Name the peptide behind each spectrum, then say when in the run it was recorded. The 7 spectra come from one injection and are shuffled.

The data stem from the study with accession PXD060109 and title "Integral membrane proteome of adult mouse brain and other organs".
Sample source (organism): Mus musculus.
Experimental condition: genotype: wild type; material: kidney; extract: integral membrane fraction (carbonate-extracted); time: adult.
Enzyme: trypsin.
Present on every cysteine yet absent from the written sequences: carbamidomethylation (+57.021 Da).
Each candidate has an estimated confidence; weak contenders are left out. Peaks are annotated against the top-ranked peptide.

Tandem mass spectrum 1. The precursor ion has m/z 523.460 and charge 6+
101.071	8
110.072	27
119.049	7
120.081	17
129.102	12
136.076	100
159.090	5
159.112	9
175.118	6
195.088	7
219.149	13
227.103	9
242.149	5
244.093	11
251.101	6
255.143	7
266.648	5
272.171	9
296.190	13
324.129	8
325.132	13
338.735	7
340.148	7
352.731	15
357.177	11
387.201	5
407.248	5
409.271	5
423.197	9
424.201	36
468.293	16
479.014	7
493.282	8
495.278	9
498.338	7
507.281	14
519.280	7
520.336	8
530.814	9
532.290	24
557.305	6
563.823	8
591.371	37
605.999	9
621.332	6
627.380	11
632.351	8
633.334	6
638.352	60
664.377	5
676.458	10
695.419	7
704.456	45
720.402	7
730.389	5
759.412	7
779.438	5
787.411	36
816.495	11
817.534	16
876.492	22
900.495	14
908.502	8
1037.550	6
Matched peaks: 175.118 y1, 272.171 y2, 498.338 y4, 627.380 y5, 787.411 y6, 900.495 y7, 1037.550 y8, 519.280 y8 2+, 633.334 y10 2+, 730.389 y12 2+, 908.502 y15 2+, 605.999 y15 3+, 638.352 y16 3+, 407.248 b3, 520.336 b4, 591.371 b5, 296.190 b5 2+, 704.456 b6, 352.731 b6 2+, 817.534 b7, 409.271 b7 2+, 530.814 b9 2+, 255.143 y2-NH3, 676.458 a6, 242.149 int. LQ, 244.093 int. QD, 357.177 int. LQD, 101.071 imm Q, 110.072 imm H, 136.076 imm Y
Best match: RHILAILQDYPSLRPPIDHLCELLPR [0.99]
tR = 133.3 min

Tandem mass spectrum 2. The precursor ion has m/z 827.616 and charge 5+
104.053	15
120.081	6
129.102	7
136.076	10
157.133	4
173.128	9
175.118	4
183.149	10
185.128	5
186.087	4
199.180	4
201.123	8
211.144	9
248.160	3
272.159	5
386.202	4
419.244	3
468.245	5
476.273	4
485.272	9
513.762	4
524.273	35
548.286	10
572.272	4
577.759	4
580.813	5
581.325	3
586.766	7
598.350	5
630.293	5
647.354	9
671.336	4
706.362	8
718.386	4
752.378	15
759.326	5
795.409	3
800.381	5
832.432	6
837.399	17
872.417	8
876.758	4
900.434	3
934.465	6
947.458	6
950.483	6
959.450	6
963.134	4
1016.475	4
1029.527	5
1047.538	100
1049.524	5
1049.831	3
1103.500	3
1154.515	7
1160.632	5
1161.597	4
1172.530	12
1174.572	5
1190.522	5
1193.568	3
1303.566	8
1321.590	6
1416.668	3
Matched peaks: 175.118 y1, 419.244 y3, 548.286 y4, 647.354 y5, 718.386 y6, 832.432 y7, 947.458 y8, 1174.572 y10, 1193.568 y21 2+, 876.758 y24 3+, 900.434 y25 3+, 963.134 y27 3+, 1049.524 y30 3+, 201.123 b2, 272.159 b3, 386.202 b4, 485.272 b5, 598.350 b6, 1161.597 b24 2+, 468.245 b5-NH3, 581.325 b6-NH3, 173.128 a2, 186.087 int. AGG, 104.053 imm M, 136.076 imm Y
Best match: SLANVILGGYGTTSTAGGKPM[Oxidation]EISGTHTEINLDNAVEMIR [0.99]
tR = 132.1 min

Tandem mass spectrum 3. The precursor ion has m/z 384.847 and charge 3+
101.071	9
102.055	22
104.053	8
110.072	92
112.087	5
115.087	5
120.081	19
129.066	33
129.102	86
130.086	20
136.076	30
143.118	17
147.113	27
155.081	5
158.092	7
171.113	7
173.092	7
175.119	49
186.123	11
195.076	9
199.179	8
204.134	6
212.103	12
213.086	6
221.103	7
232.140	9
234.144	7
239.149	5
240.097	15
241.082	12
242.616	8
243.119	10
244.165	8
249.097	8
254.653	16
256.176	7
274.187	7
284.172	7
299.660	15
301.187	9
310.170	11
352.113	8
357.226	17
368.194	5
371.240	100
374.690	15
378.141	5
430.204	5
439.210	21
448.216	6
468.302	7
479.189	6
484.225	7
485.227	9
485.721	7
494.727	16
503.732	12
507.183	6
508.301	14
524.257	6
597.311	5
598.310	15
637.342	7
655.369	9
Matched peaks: 175.119 y1, 274.187 y2, 371.240 y3, 186.123 y3 2+, 508.301 y4, 254.653 y4 2+, 637.342 y5, 448.216 y7 2+, 158.092 y1-NH3, 256.176 y2-H2O, 310.170 y5-H2O 2+, 374.690 y6-H2O 2+, 439.210 y7-H2O 2+, 503.732 y8-NH3 2+, 240.097 b2-H2O, 241.082 b2-NH3, 102.055 a1, 101.071 imm Q, 110.072 imm H, 112.087 imm R-NH3
Best match: EQEEEHPVR [0.99]
tR = 18.1 min

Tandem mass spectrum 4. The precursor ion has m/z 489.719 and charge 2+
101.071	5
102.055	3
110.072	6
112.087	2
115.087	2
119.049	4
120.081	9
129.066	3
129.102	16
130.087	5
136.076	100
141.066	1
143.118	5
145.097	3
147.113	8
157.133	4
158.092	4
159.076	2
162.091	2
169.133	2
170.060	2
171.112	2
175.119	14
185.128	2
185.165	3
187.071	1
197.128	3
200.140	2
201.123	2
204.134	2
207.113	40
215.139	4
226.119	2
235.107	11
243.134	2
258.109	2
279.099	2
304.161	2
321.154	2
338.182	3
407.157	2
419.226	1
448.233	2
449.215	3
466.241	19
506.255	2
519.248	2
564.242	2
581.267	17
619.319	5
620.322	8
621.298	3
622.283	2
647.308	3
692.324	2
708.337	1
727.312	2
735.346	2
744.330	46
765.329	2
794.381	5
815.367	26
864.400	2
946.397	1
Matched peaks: 175.119 y1, 338.182 y2, 466.241 y3, 581.267 y4, 744.330 y5, 815.367 y6, 235.107 b2, 158.092 y1-NH3, 321.154 y2-NH3, 448.233 y3-H2O, 449.215 y3-NH3, 564.242 y4-NH3, 207.113 a2, 279.099 int. YD, 407.157 int. YDQ, 101.071 imm Q, 112.087 imm R-NH3, 136.076 imm Y
Best match: YAYDQYR [0.99]
tR = 51.1 min

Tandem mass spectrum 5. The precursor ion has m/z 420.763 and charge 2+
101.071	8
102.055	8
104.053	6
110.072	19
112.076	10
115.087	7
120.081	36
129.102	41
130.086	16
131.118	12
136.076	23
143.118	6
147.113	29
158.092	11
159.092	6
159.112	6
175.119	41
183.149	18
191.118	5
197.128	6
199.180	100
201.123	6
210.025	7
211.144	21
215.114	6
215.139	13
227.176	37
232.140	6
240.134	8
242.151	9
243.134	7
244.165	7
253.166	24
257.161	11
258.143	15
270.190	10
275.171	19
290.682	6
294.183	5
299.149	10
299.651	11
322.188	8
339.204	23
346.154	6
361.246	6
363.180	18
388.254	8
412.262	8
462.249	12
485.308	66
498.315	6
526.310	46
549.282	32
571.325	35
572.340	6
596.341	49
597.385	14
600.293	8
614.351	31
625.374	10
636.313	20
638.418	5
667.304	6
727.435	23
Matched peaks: 147.113 y1, 275.171 y2, 388.254 y3, 485.308 y4, 614.351 y5, 727.435 y6, 227.176 b2, 129.102 y1-H2O, 130.086 y1-NH3, 257.161 y2-H2O, 258.143 y2-NH3, 596.341 y5-H2O, 199.180 a2, 339.204 int. PLQ, 101.071 imm Q, 102.055 imm E
Best match: LLEPLQK [0.99]
Probably mixed in: GRVVNVSSVMGR (3+), giving 175.119 y1, 232.140 y2, 363.180 y3, 462.249 y4, 526.310 b5, 549.282 y5, 625.374 b6, 636.313 y6
tR = 61.3 min

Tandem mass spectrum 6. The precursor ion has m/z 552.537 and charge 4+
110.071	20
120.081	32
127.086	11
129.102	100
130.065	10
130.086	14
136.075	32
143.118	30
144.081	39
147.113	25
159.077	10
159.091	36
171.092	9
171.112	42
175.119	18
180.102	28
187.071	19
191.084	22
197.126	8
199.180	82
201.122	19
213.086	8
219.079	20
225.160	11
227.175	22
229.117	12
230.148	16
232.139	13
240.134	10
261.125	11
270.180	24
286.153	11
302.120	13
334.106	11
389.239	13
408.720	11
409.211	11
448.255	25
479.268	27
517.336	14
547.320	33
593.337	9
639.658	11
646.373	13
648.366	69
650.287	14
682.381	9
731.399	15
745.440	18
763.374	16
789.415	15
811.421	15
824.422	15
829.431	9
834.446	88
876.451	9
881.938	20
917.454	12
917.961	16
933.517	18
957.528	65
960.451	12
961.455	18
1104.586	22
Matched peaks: 147.113 y1, 389.239 y3, 517.336 y4, 646.373 y5, 745.440 y6, 957.528 y8, 479.268 y8 2+, 1104.586 y9, 731.399 y13 2+, 824.422 y15 2+, 881.938 y16 2+, 917.454 y17 2+, 227.175 b2, 129.102 y1-H2O, 130.086 y1-NH3, 199.180 a2, 334.106 int. M[Oxidation]AD, 448.255 int. ATKF, 120.081 imm F, 917.961 y17 2+ 13C
Best match: ILM[Oxidation]ADADGATKFPDVEKLEK [0.99]
tR = 89.3 min

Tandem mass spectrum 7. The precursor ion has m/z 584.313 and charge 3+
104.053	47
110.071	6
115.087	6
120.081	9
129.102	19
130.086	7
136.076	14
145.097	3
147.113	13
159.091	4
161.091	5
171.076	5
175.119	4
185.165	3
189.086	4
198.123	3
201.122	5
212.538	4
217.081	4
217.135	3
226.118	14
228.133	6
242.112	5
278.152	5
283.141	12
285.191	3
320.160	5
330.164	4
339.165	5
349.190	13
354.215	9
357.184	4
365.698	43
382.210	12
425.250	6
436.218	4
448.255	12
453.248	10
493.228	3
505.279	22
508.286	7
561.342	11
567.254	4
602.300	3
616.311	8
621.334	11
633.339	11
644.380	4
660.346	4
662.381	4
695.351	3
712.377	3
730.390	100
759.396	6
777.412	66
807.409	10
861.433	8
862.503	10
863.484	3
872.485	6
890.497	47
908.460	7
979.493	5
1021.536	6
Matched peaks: 147.113 y1, 278.152 y2, 349.190 y3, 505.279 y5, 633.339 y6, 730.390 y7, 365.698 y7 2+, 861.433 y8, 285.191 b3, 448.255 b4, 561.342 b5, 662.381 b6, 777.412 b7, 890.497 b8, 1021.536 b9, 129.102 y1-H2O, 130.086 y1-NH3, 616.311 y6-NH3, 357.184 y7-NH3 2+, 644.380 b6-H2O, 759.396 b7-H2O, 872.485 b8-H2O, 862.503 a8, 189.086 int. TD-CO, 198.123 int. PQ-CO, 217.081 int. TD, 226.118 int. PQ, 228.133 int. GVA, 283.141 int. PQG, 320.160 int. GVY, 330.164 int. LTD, 382.210 int. PQGV, 453.248 int. PQGVA, 493.228 int. YLTD, 104.053 imm M, 136.076 imm Y
Best match: KGVYLTDIMPQGVAMK [0.99]
tR = 104.8 min